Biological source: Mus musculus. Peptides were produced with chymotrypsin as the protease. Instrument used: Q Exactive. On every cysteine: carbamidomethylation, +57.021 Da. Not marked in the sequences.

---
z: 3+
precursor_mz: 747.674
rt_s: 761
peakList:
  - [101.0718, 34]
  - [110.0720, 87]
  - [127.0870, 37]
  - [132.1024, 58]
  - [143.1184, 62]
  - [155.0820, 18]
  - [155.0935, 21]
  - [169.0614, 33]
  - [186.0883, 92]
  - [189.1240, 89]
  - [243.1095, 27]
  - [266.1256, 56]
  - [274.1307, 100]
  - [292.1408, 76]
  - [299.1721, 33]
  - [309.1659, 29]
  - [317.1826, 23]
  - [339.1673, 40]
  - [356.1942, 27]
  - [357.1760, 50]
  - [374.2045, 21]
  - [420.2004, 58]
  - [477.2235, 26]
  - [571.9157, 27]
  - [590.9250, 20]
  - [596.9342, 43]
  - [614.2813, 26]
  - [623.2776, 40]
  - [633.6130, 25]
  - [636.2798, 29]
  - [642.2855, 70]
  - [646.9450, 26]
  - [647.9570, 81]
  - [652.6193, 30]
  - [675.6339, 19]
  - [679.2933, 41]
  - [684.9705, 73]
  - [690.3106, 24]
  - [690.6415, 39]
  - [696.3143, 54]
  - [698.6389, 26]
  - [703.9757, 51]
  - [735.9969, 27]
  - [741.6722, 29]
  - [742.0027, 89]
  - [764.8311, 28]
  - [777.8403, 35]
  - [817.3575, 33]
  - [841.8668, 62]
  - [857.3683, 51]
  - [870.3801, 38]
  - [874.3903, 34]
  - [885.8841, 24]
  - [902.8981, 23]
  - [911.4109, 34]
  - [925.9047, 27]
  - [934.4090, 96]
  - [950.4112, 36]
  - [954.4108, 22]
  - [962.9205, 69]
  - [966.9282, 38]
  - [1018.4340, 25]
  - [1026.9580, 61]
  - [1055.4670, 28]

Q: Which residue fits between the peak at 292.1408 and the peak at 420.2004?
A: The two peaks differ by 128.0596; this matches glutamine (Q), residue mass 128.0586.

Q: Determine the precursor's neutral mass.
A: The value is 2240.000 Da, the product of (m/z − 1.00728) and 3.

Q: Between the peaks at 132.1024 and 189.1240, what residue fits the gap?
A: Gap: 57.0216 | Match: glycine (G) | Residue mass: 57.0215

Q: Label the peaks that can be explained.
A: imm Q 101.0718 | imm H 110.0720 | a2 127.0870 | y1 132.1024 | b2 155.0820 | QG internal 186.0883 | y2 189.1240 | GQG internal 243.1095 | HQ internal 266.1256 | b3-H2O 274.1307 | b3 292.1408 | y3-H2O 299.1721 | y3 317.1826 | y4-H2O 356.1942 | y4-NH3 357.1760 | y4 374.2045 | b4 420.2004 | b5 477.2235 | y19^3+ 696.3143 | parent-H2O^3+ 741.6722 | parent-NH3^3+ 742.0027 | b14^2+ 777.8403 | b15^2+ 841.8668 | b16^2+ 870.3801 | b9 874.3903 | y17-NH3^2+ 902.8981 | y17^2+ 911.4109 | b17-NH3^2+ 925.9047 | b17^2+ 934.4090 | b18-NH3^2+ 954.4108 | b18^2+ 962.9205 | y18-NH3^2+ 966.9282 | b19-NH3^2+ 1018.4340 | b19^2+ 1026.9580 | b20^2+ 1055.4670

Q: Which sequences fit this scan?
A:
1. GPHQGPGQDHEREEQGQGQGL, probability 99%